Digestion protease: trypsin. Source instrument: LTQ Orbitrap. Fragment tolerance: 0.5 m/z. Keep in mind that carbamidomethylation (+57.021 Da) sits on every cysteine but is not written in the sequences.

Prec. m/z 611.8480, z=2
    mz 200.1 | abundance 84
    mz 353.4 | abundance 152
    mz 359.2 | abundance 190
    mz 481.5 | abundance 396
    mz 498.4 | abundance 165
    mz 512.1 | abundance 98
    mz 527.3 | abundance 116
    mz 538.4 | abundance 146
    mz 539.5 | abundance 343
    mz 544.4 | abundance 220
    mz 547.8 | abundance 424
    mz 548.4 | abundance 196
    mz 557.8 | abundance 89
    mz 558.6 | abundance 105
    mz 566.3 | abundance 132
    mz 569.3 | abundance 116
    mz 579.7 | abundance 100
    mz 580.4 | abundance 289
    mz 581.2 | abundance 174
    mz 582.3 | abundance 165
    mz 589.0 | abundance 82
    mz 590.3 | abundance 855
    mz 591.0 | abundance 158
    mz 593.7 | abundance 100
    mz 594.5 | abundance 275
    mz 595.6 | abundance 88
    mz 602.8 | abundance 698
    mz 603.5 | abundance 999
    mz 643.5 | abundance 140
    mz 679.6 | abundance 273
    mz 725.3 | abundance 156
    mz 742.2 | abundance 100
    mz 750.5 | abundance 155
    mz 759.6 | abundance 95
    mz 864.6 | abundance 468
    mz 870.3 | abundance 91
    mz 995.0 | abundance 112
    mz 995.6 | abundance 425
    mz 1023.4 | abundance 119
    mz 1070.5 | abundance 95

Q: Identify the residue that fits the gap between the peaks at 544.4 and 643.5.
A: Taking the difference yields 99.1, in agreement with valine (V), residue mass 99.1.

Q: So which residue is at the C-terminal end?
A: Lysine [K].

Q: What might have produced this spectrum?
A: NLMNAVVQTVK[Label:13C(6)]
Estimated confidence: 0.99

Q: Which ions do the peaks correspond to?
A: {"a2": 200.1, "y3": 353.4, "b3": 359.2, "y4": 481.5, "y9++": 498.4, "b5-NH3": 527.3, "b5": 544.4, "y5": 580.4, "p-H2O++": 602.8, "b6": 643.5, "y6": 679.6, "y7": 750.5, "y8": 864.6, "y9": 995.6}